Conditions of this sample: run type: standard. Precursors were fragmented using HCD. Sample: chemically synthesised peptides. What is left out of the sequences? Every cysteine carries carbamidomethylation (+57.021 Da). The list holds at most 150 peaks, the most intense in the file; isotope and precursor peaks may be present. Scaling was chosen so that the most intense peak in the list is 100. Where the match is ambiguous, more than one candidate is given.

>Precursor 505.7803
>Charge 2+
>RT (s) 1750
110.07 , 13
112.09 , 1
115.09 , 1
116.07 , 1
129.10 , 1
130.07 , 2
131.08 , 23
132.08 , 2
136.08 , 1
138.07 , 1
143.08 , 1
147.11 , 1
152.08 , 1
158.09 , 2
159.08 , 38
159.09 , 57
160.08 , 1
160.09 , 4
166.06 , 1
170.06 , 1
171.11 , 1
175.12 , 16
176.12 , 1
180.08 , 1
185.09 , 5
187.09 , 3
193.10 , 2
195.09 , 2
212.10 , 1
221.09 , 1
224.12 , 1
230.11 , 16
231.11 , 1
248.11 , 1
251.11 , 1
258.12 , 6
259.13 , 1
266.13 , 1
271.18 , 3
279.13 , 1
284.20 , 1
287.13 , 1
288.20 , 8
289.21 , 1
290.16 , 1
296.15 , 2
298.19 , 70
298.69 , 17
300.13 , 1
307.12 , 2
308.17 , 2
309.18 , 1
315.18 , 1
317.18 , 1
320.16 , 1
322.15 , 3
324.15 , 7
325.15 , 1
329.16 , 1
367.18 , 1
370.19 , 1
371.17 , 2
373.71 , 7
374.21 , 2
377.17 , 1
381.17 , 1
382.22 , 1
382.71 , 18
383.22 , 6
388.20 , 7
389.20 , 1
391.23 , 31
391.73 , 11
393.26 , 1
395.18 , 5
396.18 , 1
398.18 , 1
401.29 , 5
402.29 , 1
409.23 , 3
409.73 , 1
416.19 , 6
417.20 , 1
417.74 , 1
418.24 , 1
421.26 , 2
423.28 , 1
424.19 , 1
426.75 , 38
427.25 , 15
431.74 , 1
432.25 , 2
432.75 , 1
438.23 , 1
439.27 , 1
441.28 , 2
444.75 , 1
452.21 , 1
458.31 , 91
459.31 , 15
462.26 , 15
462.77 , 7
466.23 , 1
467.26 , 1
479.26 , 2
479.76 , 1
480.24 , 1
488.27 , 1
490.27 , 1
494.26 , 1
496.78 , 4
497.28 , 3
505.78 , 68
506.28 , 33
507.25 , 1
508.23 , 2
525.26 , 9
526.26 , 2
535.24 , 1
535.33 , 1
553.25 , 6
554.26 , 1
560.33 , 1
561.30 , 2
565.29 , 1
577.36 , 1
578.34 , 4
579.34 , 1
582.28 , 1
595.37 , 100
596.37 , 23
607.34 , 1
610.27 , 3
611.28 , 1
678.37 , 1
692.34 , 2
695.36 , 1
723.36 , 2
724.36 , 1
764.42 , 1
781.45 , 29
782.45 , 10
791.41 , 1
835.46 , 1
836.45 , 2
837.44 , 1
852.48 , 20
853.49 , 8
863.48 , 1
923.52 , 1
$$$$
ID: SAAWHGILR (secure)
PTMs: none
Chemical formula: C46H71N15O11
Error: +0.3 ppm
Cleavages seen: 8 of 8
Annotation:
110.07  immonium H
112.09  immonium R-NH3
115.09  internal AA-CO
131.08  a2
143.08  internal AA
158.09  y1-NH3
159.08  b2
159.09  immonium W
160.08  b2 13C
160.09  immonium W 13C
171.11  internal GI
175.12  y1
176.12  y1 13C
195.09  internal HG
212.10  b3-H2O
230.11  b3
231.11  b3 13C
258.12  internal AW
259.13  internal AW 13C
271.18  y2-NH3
284.20  internal GIL
288.20  y2
289.21  y2 13C
296.15  internal WH-CO
298.19  y5++
298.69  y5++ 13C
308.17  internal HGI
324.15  internal WH
325.15  internal WH 13C
329.16  internal AAW
381.17  internal WHG
382.71  y6-NH3++
383.22  y6-NH3++ 13C
388.20  a4
389.20  a4 13C
391.23  y6++
391.73  y6++ 13C
395.18  internal AWH
396.18  internal AWH 13C
398.18  b4-H2O
401.29  y3
402.29  y3 13C
416.19  b4
417.20  b4 13C
421.26  internal HGIL
426.75  y7++
427.25  y7++ 13C
441.28  y4-NH3
452.21  internal AWHG
458.31  y4
459.31  y4 13C
462.26  y8++
462.77  y8++ 13C
496.78  precursor-H2O++
497.28  precursor-H2O++ 13C
505.78  precursor++
506.28  precursor++ 13C
525.26  a5
526.26  a5 13C
535.24  b5-H2O
553.25  b5
554.26  b5 13C
578.34  y5-NH3
579.34  y5-NH3 13C
582.28  a6
595.37  y5
596.37  y5 13C
610.27  b6
611.28  b6 13C
695.36  a7
723.36  b7
724.36  b7 13C
764.42  y6-NH3
781.45  y6
782.45  y6 13C
835.46  y7-NH3
836.45  b8
837.44  b8 13C
852.48  y7
853.49  y7 13C
923.52  y8